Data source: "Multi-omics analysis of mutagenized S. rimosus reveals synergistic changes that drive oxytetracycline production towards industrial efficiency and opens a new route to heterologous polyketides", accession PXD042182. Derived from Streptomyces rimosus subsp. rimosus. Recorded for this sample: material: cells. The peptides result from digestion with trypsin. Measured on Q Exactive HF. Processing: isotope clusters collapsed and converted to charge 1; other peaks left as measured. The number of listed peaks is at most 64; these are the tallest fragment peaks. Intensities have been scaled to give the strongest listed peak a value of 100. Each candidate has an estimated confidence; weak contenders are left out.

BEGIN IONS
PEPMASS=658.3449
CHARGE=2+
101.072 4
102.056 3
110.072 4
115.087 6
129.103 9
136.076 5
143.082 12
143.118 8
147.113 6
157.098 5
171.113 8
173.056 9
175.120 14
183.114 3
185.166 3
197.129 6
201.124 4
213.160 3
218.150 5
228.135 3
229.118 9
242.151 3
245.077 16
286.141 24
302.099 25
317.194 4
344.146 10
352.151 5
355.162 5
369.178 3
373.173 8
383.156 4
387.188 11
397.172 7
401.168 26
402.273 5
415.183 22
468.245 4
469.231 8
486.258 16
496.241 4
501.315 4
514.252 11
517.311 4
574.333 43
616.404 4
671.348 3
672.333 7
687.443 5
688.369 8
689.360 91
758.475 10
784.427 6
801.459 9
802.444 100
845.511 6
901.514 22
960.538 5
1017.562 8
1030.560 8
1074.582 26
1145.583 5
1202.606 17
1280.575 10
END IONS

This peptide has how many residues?
The peptide is 13 residues long.

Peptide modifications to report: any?
Yes, deamidation on N7.

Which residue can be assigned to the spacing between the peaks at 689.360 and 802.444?
Subtraction gives 113.084, which matches the residue mass of leucine or isoleucine (L/I) (113.084).

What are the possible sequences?
IGDEVIN[Deamidated]GSIAAR (confidence 99%)

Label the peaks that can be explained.
102.056 = immonium E, 115.087 = internal AA-CO, 143.082 = internal AA, 143.118 = a2, 171.113 = b2, 173.056 = internal GD, 175.120 = y1, 183.114 = internal SI-H2O, 185.166 = internal VI-CO, 201.124 = internal SI, 213.160 = internal VI, 229.118 = internal EV, 245.077 = internal DE, 286.141 = b3, 302.099 = internal GDE, 317.194 = y3, 344.146 = internal DEV, 373.173 = internal IN[Deamidated]GS, 387.188 = a4, 397.172 = b4-H2O, 401.168 = internal GDEV, 415.183 = b4, 486.258 = a5, 496.241 = b5-H2O, 514.252 = b5, 517.311 = y5, 574.333 = y6, 671.348 = y7-H2O, 672.333 = y7-NH3, 689.360 = y7, 784.427 = y8-H2O, 802.444 = y8, 901.514 = y9, 1030.560 = y10, 1145.583 = y11, 1202.606 = y12

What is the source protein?
ATP synthase subunit delta (atpH, A0ABY3YYH3), residues 249 to 261.

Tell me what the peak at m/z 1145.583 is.
m/z 1145.583 corresponds to y11, i.e. the last 11 residues (DEVINGSIAAR), charge 1+.